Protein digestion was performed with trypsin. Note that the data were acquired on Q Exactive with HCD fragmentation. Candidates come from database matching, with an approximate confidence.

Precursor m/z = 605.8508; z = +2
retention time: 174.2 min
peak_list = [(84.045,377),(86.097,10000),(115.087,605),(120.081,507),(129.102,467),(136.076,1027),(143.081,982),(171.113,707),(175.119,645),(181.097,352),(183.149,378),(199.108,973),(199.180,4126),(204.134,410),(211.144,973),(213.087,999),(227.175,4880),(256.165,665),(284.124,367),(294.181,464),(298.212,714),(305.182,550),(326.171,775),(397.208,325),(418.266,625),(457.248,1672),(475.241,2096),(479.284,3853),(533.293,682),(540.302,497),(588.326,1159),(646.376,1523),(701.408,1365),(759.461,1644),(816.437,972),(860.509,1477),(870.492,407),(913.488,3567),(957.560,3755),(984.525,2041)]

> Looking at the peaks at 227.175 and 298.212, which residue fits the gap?
Here the gap is 71.037, a match for alanine (A) with its residue mass of 71.037.

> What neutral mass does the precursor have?
1209.687 Da [(m/z − 1.00728) × 2].

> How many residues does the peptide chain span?
The peptide is 11 residues long.

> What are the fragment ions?
175.12 y1 +R | 475.24 y4 +GWG | 588.33 y5 +I | 701.41 y6 +L | 816.44 y7 +D | 913.49 y8 +P | 457.25 y8++ | 984.53 y9 +A | 227.18 b2 +IL | 298.21 b3 +A | 540.30 y10-H2O++ | 199.18 a2 | 171.11 internal-IG | 213.09 internal-PD | 284.12 internal-APD | 326.17 internal-PDL | 397.21 internal-LAPD | 86.10 imm. L/I

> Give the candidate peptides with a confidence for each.
- ILAPDLIGWGR, probability 99%

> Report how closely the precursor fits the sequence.
theoretical_mz=605.8508; error=0.0 ppm.

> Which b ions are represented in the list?
b2 and b3.